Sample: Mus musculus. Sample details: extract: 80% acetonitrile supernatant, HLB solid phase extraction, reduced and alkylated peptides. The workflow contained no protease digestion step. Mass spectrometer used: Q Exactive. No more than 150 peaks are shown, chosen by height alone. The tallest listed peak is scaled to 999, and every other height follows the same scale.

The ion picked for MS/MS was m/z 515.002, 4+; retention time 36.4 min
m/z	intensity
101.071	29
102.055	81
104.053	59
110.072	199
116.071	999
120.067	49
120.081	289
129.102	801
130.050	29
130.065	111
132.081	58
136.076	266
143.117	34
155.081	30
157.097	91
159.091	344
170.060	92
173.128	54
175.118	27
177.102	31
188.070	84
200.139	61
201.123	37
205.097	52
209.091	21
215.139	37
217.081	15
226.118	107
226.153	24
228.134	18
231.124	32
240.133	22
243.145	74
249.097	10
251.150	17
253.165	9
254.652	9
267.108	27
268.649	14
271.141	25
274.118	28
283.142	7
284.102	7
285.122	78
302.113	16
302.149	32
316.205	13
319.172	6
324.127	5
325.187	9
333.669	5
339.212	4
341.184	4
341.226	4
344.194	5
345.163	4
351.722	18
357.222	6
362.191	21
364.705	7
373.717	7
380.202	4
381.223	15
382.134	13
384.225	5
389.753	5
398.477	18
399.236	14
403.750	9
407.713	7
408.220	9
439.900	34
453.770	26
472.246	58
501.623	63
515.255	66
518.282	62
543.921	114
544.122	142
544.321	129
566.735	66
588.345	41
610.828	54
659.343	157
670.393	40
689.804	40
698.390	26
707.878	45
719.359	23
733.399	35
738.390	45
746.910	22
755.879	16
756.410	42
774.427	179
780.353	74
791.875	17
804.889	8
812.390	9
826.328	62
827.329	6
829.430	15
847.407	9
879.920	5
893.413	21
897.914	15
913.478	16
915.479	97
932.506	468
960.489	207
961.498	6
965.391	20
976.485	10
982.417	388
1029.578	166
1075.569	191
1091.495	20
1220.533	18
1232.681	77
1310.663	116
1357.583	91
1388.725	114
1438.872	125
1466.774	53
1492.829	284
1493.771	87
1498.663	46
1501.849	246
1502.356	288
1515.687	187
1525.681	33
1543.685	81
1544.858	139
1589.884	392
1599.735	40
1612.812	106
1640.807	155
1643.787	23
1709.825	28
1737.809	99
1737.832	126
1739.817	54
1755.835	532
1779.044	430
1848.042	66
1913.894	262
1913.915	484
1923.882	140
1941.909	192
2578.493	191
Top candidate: GVNKHEDSDIRGKGFDWP
Assignment confidence: 90%
Modified residues: none | Formula: C90H133N27O29 | Calculated mass: 2055.9763 Da | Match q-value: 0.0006 | From protein: Beta-glucuronidase (Gusb, P12265) | Protein positions: 343-360 | Species: Mus musculus | Residues whose order the peaks leave open: G1-V2, E6-D7, S8-D9, I10-F15
Peaks accounted for: 116.07 y1, 302.15 y2, 1075.57 y9, 157.10 b2, 271.14 b3, 399.24 b4, 268.65 b5^2+, 780.35 b7, 982.42 b9, 1640.81 b15, 1755.84 b16, 1941.91 b17, 381.22 b4-18, 518.28 b5-18, 965.39 b9-17, 812.39 b15-17^2+, 1737.83 b16-18, 1923.88 b17-18, 129.10 a2, 243.15 a3, 1612.81 a15, 1913.92 a17, 380.20 int(NKH), 382.13 int(HED), 102.06 imm(E), 110.07 imm(H), 120.08 imm(F), 159.09 imm(W)